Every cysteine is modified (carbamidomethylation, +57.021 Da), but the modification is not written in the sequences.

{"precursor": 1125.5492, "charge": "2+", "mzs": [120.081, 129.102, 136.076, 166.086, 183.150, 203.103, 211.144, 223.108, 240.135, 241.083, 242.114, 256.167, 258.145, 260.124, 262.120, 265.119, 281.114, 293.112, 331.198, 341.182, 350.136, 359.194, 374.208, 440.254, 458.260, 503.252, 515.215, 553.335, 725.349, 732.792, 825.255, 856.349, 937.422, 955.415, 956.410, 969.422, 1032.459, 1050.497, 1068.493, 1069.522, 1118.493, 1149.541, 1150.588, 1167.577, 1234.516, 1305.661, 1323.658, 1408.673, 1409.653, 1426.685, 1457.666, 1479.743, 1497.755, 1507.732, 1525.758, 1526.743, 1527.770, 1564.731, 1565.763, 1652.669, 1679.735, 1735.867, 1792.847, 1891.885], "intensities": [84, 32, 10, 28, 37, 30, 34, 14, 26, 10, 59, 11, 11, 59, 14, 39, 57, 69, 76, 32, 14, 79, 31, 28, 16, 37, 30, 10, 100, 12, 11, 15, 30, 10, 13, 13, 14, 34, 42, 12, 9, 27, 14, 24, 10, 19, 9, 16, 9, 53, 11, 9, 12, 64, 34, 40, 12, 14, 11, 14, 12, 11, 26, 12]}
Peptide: TTGVVLDSGDGVTHSVPIYEGF - 99%
Mods: none
Molecular formula: C100H152N24O35
Calculated mass: 2249.0852 Da
Matched intensity: 72%
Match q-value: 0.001
Neutral mass: 2249.084 Da
Termini: one end was not made by the enzyme
Residues the ladder does not order: S8-D10, G11-V12, T13-S15, P17-I18, Y19-E20
Peak assignments: 120.081 (Imm-F); 136.076 (Imm-Y); 166.086 (y1); 183.150 (int. PI-CO); 203.103 (b2); 211.144 (int. PI); 223.108 (y2); 240.135 (int. TGV-H2O); 242.114 (b3-H2O); 256.167 (int. GVV); 258.145 (int. TGV); 260.124 (b3); 265.119 (int. YE-CO); 293.112 (int. YE); 331.198 (a4); 341.182 (b4-H2O); 350.136 (int. YEG); 359.194 (b4); 374.208 (int. PIY); 440.254 (b5-H2O); 458.260 (b5); 503.252 (int. PIYE); 515.215 (y4); 553.335 (b6-H2O); 725.349 (y6); 1149.541 (y10); 1305.661 (y12); 1408.673 (b15-H2O); 1426.685 (b15); 1497.755 (a16); 1507.732 (b16-H2O); 1525.758 (b16); 1564.731 (y15); 1679.735 (y16); 1735.867 (b18); 1792.847 (y17); 1891.885 (y18)

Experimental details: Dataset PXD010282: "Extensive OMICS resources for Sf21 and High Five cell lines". Organisms in this study: Spodoptera frugiperda and Trichoplusia ni. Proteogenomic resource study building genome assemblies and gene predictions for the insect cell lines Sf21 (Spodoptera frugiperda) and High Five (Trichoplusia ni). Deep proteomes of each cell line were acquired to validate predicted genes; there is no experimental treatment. The sample: strain: High Five; material: cells; extract: tryptic peptides, high pH reversed-phase prefractionated; method: MaxQuant Andromeda peak list, HCD FTMS. Digest: trypsin. Fragment m/z values are singly charged equivalents where a charge could be assigned, and as recorded otherwise.